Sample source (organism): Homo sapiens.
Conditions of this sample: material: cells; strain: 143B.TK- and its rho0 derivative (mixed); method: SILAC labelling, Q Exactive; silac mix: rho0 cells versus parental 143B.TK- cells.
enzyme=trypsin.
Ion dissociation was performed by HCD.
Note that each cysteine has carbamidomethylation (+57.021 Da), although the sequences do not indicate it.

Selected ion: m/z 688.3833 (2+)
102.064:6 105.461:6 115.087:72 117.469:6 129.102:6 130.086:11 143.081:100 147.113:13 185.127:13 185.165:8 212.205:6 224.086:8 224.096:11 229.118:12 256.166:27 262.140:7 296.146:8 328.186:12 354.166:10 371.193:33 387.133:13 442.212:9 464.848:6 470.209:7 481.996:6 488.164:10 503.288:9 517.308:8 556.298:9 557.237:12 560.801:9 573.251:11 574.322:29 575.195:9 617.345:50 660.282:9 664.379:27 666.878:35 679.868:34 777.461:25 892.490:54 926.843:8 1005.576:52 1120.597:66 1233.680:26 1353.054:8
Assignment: (carb)-VLDLDLFRVDK (99%)
Chemical formula: C62H102N16O19
Precursor error: +1.0 ppm
Matched intensity: 70%
Bonds covered: 9 of 10
Protein: Serine--tRNA ligase, cytoplasmic (SARS1, P49591)
Species: Homo sapiens
Labelled peaks: a1+ (115.087); y1-H2O+ (129.102); y1-NH3+ (130.086); b1+ (143.081); y1+ (147.113); internal LD (229.118); b2+ (256.166); y2+ (262.140); b3+ (371.193); y8++ (503.288); y4+ (517.308); y9++ (560.801); y10++ (617.345); y5+ (664.379); precursor-NH3++ (679.868); y6+ (777.461); y7+ (892.490); y8+ (1005.576); y9+ (1120.597); y10+ (1233.680)